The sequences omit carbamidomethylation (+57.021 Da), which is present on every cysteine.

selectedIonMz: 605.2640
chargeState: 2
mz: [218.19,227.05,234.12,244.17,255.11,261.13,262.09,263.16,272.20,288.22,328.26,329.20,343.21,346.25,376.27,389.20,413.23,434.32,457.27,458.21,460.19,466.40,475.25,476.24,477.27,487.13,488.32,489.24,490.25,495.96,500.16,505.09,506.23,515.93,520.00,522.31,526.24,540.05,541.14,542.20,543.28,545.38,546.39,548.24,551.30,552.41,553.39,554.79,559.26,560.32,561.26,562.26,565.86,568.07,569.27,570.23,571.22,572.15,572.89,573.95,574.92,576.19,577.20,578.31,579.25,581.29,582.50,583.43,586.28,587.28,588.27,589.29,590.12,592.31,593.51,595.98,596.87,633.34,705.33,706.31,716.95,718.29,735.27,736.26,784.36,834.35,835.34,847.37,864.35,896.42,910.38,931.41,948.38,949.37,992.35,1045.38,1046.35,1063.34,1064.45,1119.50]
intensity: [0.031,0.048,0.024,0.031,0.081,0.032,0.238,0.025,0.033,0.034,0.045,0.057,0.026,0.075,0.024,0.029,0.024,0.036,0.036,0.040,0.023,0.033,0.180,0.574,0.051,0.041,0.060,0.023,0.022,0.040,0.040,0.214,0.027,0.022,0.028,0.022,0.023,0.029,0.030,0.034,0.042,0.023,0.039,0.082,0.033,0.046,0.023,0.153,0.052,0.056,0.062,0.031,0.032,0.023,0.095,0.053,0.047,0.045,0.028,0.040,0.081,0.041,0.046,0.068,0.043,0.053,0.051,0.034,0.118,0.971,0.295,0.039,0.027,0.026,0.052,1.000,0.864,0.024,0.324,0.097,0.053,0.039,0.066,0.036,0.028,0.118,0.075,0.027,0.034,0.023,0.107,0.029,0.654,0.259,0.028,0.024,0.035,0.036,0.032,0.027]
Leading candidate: TCNEVMEQAK [very high, 99%]
Modifications: only the fixed ones
Elemental formula: C47H80N14O19S2
Theoretical neutral mass: 1208.5166 Da
Error: -2.6 ppm
Intensity explained: 54%
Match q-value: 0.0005
Observed mass: 1208.513 Da
Stretches of unproven order: V5-M6
Peak assignments:
| m/z | ion |
|---|---|
| 218.19 | y2 |
| 234.12 | a2 |
| 262.09 | b2 |
| 329.20 | y3-NH3 |
| 346.25 | y3 |
| 457.27 | y4-H2O |
| 458.21 | y4-NH3 |
| 475.25 | y4 |
| 487.13 | b4-H2O |
| 505.09 | b4 |
| 506.23 | b4 M+1 |
| 554.79 | y9 2+ |
| 586.28 | b5-H2O |
| 587.28 | b5-NH3 |
| 595.98 | precursor-H2O 2+ |
| 705.33 | y6 |
| 706.31 | y6 M+1 |
| 718.29 | b6-NH3 |
| 735.27 | b6 |
| 736.26 | b6 M+1 |
| 834.35 | y7 |
| 835.34 | y7 M+1 |
| 847.37 | b7-NH3 |
| 864.35 | b7 |
| 931.41 | y8-NH3 |
| 948.38 | y8 |
| 949.37 | y8 M+1 |
| 992.35 | b8 |
| 1045.38 | b9-H2O |
| 1046.35 | b9-NH3 |
| 1063.34 | b9 |

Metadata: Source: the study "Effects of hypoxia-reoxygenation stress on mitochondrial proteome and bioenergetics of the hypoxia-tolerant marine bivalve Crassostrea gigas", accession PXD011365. This one is from Magallana gigas. Conditions of this sample: material: gill mitochondria; extract: phosphoprotein-enriched mitochondrial proteins. enzyme=trypsin. Fragment tolerance: 0.5 m/z.